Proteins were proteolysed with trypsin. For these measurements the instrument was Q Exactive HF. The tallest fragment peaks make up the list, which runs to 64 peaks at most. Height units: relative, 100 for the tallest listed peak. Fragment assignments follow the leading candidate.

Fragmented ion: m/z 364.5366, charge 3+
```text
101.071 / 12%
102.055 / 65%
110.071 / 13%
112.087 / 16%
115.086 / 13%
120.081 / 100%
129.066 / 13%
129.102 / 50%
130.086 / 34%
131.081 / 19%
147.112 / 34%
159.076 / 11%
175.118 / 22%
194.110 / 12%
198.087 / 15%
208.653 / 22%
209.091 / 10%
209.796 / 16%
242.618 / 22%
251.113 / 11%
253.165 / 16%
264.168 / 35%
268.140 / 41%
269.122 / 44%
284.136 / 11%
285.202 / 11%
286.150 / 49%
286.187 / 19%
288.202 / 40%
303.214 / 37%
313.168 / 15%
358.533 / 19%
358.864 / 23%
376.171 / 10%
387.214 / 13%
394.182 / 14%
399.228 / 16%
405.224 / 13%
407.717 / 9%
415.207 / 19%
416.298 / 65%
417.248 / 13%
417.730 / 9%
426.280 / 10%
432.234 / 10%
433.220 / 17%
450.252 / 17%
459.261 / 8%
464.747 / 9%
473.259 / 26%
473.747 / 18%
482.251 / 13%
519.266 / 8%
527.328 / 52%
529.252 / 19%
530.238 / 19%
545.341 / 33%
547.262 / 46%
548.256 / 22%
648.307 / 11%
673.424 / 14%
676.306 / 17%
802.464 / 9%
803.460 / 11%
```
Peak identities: y1 at 147.112, y2 at 303.214, y3 at 416.298, y3²⁺ at 208.653, y4 at 545.341, b2 at 286.150, b3 at 433.220, b4 at 547.262, b5 at 676.306, y1-H2O at 129.102, y1-NH3 at 130.086, y2-H2O at 285.202, y2-NH3 at 286.187, y4-H2O at 527.328, y4-H2O²⁺ at 264.168, b2-H2O at 268.140, b2-NH3 at 269.122, b3-H2O at 415.207, b4-H2O at 529.252, b4-NH3 at 530.238, a1 at 102.055, a3 at 405.224, a4 at 519.266, a5 at 648.307, precursor-H2O³⁺ at 358.533, precursor-NH3³⁺ at 358.864, imm R-NH3 at 112.087, imm F at 120.081
Rank 1: ERFNELRK
Reliability: 99%
Modifications: none | Elemental formula: C47H78N16O14 | Calculated mass: 1090.5883 Da | Explained intensity: 64% | Backbone bonds with an ion: 6 of 7 | Observed mass: 1090.588 Da | Order not fixed by the main ion series: E1-R2